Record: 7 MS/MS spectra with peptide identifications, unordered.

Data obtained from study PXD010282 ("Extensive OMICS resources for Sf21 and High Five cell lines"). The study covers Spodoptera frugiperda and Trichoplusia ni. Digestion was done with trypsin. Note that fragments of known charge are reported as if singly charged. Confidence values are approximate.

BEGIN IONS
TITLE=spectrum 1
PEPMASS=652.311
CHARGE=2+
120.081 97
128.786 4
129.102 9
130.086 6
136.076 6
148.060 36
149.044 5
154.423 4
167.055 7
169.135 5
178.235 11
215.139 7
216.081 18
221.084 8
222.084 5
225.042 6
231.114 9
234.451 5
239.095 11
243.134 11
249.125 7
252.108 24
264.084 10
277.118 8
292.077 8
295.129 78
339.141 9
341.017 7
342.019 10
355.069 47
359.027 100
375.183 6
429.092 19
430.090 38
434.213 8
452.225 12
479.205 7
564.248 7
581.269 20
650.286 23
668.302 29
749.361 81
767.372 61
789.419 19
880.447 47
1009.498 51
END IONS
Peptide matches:
1) NHSIESVLEFE - firm
Formula: C57H86N14O21; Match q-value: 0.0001; Observed mass: 1302.607 Da
Identified fragments:
* 120.081 = imm(F)
* 148.060 = y1
* 215.139 = IE-CO internal
* 243.134 = IE internal
* 252.108 = b2
* 277.118 = y2-H2O
* 295.129 = y2
* 339.141 = b3
* 375.183 = b7-H2O++
* 434.213 = b4-H2O
* 452.225 = b4
* 564.248 = b5-NH3
* 581.269 = b5
* 650.286 = b6-H2O
* 668.302 = b6
* 749.361 = b7-H2O
* 767.372 = b7
* 880.447 = b8
* 1009.498 = b9

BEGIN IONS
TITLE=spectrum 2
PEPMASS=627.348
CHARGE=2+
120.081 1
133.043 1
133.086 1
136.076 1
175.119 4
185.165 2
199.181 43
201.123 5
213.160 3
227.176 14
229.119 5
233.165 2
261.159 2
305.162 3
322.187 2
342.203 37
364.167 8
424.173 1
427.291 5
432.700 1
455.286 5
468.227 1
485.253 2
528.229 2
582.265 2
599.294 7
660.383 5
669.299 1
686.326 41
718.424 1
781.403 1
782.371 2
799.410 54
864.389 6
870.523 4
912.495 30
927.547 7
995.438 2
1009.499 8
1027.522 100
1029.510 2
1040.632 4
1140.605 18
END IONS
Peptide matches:
1) IIDILSNYFR - firm
Formula: C59H92N14O16; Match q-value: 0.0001; Observed mass: 1252.681 Da
Identified fragments:
* 120.081 = imm(F)
* 136.076 = imm(Y)
* 175.119 = y1
* 199.181 = a2
* 201.123 = LS internal
* 227.176 = b2
* 229.119 = ID internal
* 305.162 = y2-NH3
* 322.187 = y2
* 342.203 = b3
* 427.291 = a4
* 455.286 = b4
* 468.227 = y3-NH3
* 485.253 = y3
* 582.265 = y4-NH3
* 599.294 = y4
* 669.299 = y5-NH3
* 686.326 = y5
* 781.403 = y6-H2O
* 799.410 = y6
* 912.495 = y7
* 1027.522 = y8
* 1140.605 = y9

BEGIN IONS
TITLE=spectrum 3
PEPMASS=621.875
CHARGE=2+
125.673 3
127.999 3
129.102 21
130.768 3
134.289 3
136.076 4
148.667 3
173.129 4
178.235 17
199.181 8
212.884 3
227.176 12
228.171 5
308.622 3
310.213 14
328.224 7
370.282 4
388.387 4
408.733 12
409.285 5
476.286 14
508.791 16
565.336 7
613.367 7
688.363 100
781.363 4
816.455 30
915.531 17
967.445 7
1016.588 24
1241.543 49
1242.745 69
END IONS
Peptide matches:
1) LLTVKPDITSR - firm
Formula: C55H99N15O17; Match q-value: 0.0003; Observed mass: 1241.735 Da
Identified fragments:
* 199.181 = a2
* 227.176 = b2
* 228.171 = VK internal
* 310.213 = b3-H2O
* 328.224 = b3
* 408.733 = y7++
* 409.285 = b4-H2O
* 476.286 = y4
* 508.791 = y9++
* 565.336 = y10++
* 613.367 = precursor-NH3++
* 688.363 = y6
* 816.455 = y7
* 915.531 = y8
* 1016.588 = y9
* 1242.745 = precursor

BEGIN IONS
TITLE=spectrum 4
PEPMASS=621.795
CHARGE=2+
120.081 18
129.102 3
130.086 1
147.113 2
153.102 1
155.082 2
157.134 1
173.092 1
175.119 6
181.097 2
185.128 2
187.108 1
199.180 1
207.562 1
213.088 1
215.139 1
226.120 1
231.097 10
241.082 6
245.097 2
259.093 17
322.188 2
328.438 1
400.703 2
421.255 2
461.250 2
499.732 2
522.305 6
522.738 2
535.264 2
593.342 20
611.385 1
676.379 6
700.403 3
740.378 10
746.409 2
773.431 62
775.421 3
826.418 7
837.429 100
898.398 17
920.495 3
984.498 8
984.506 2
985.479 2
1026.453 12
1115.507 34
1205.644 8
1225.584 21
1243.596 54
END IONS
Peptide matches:
1) EEFPM(+15.99)ATVFR - firm
Formula: C56H83N13O17S; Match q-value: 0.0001; Observed mass: 1241.575 Da
Identified fragments:
* 120.081 = imm(F)
* 155.082 = AT-H2O internal
* 173.092 = AT internal
* 175.119 = y1
* 231.097 = a2
* 241.082 = b2-H2O
* 245.097 = PM(+15.99) internal
* 259.093 = b2
* 322.188 = y2
* 421.255 = y3
* 522.305 = y4
* 593.342 = y5
* 676.379 = y6-CH4SO
* 740.378 = y6
* 773.431 = y7-CH4SO
* 837.429 = y7
* 920.495 = y8-CH4SO
* 984.498 = y8

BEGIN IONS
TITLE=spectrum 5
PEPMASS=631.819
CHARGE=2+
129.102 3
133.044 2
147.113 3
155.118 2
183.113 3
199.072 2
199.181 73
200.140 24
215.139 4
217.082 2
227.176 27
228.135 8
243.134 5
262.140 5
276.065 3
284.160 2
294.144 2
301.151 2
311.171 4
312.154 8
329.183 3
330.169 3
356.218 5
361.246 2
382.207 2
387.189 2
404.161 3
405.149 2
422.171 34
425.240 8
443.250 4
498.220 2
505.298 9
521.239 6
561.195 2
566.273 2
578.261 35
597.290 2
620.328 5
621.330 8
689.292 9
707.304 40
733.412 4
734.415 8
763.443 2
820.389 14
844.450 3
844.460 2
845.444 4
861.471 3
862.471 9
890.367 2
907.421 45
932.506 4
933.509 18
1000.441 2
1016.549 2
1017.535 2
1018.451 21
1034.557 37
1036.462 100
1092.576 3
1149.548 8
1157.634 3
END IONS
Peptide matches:
1) LIESIEGVC(+57.02)DK - firm
Formula: C53H91N13O20S; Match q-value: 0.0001; Observed mass: 1261.623 Da
Identified fragments:
* 129.102 = y1-H2O
* 133.044 = imm(C(cam))
* 147.113 = y1
* 199.072 = ES-H2O internal
* 199.181 = a2
* 215.139 = IE-CO internal
* 217.082 = ES internal
* 227.176 = b2
* 243.134 = IE internal
* 262.140 = y2
* 276.065 = C(+57.02)D internal
* 312.154 = IES-H2O internal
* 330.169 = IES internal
* 356.218 = b3
* 387.189 = SIEG internal
* 404.161 = y3-H2O
* 405.149 = y3-NH3
* 422.171 = y3
* 425.240 = b4-H2O
* 443.250 = b4
* 521.239 = y4
* 566.273 = y10-H2O++
* 578.261 = y5
* 689.292 = y6-H2O
* 707.304 = y6
* 820.389 = y7
* 907.421 = y8
* 1018.451 = y9-H2O
* 1036.462 = y9
* 1149.548 = y10

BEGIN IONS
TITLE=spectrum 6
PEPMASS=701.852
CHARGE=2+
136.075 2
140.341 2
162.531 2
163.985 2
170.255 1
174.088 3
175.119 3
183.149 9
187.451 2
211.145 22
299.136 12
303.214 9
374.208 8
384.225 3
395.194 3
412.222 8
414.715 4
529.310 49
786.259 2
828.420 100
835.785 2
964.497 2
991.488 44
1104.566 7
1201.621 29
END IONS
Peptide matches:
1) NSPLYPSDPEKR - firm
Formula: C61H95N17O21; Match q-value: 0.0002; Observed mass: 1401.689 Da
Identified fragments:
* 136.075 = imm(Y)
* 174.088 = a2
* 175.119 = y1
* 183.149 = PL-CO internal
* 211.145 = PL internal
* 299.136 = b3
* 303.214 = y2
* 374.208 = PLY internal
* 384.225 = a4
* 395.194 = b4-NH3
* 412.222 = b4
* 414.715 = y7++
* 529.310 = y4
* 828.420 = y7
* 991.488 = y8
* 1104.566 = y9
* 1201.621 = y10

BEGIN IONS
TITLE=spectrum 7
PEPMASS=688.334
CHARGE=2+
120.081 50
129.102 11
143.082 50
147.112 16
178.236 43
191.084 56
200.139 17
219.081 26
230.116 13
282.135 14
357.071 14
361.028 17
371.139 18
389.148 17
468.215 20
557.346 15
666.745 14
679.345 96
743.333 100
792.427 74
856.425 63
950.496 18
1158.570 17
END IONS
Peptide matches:
1) SMTSLLGAFSSM(+15.99)K - good
Formula: C58H98N14O20S2; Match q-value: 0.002; Observed mass: 1374.653 Da
Identified fragments:
* 120.081 = imm(F)
* 129.102 = y1-H2O
* 147.112 = y1
* 191.084 = a2
* 219.081 = b2
* 389.148 = b4-H2O
* 468.215 = y4
* 679.345 = y7-CH4SO
* 743.333 = y7
* 792.427 = y8-CH4SO
* 856.425 = y8